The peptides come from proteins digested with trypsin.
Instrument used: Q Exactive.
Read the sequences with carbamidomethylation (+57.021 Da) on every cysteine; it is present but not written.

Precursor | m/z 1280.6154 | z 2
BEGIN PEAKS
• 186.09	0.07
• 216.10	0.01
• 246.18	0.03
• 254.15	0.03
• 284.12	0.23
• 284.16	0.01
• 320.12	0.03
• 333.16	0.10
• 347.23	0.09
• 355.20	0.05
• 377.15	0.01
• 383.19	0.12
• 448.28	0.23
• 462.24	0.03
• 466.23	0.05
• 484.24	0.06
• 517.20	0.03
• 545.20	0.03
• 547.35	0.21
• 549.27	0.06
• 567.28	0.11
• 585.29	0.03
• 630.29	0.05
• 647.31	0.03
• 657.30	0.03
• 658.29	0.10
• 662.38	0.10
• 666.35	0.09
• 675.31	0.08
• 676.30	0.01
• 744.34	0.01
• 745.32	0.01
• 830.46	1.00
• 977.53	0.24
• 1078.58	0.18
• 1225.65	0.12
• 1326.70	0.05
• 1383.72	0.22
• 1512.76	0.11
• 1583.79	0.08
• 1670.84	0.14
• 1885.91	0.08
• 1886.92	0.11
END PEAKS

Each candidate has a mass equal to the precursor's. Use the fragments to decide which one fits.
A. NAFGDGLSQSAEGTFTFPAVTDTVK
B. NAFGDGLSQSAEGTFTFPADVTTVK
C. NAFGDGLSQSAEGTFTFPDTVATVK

B
Series b and y, matched ions: 16 for A, 18 for B and 15 for C.

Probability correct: 0.99
Labelled peaks: b2 186.09, internal-SQ 216.10, y2 246.18, internal-PAD 284.12, internal-FGD 320.12, b3 333.16, y3 347.23, internal-FGDG 377.15, internal-PADV 383.19, y4 448.28, internal-PADVT 484.24, b6-NH3 545.20, y5 547.35, internal-PADVTT 585.29, a7 647.31, b7-H2O 657.30, b7-NH3 658.29, y6 662.38, b7 675.31, b8-H2O 744.34, b8-NH3 745.32, y8 830.46, y9 977.53, y10 1078.58, y11 1225.65, y12 1326.70, y13 1383.72, y14 1512.76, y15 1583.79, y16 1670.84, y18 1885.91, y18 13C 1886.92